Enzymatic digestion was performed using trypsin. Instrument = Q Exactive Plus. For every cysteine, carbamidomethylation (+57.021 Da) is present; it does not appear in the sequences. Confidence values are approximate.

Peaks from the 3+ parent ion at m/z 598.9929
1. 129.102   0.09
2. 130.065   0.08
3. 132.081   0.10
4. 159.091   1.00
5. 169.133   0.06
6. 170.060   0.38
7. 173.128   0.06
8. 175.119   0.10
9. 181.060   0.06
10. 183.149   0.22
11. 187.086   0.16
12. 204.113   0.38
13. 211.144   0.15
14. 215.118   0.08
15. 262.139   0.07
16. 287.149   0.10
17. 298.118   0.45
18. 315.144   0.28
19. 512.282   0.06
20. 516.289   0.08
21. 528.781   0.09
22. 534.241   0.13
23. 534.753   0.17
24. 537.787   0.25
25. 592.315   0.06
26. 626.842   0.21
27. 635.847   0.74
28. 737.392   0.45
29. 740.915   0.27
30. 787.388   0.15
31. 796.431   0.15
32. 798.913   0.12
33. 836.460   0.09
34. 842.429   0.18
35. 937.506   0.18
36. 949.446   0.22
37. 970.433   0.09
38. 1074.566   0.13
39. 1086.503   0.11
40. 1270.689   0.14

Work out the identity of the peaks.
262.139: y2, 512.282: y4, 737.392: y6, 836.460: y7, 937.506: y8, 1074.566: y9, 537.787: y9(2+), 1270.689: y11, 635.847: y11(2+), 740.915: y13(2+), 315.144: b2, 129.102: y1-H2O, 528.781: y9-H2O(2+), 626.842: y11-H2O(2+), 796.431: y14-NH3(2+), 298.118: b2-NH3, 287.149: a2, 183.149: int PI-CO, 211.144: int PI, 159.091: Imm-W

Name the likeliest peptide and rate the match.
WQPIPVHTVPQHLDK
How sure: near certain, 99%
Other possibilities: none in contention

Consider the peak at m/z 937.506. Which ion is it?
It is y8 at m/z 937.506: the last 8 residues (TVPQHLDK), charge 1+.

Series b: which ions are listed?
b2.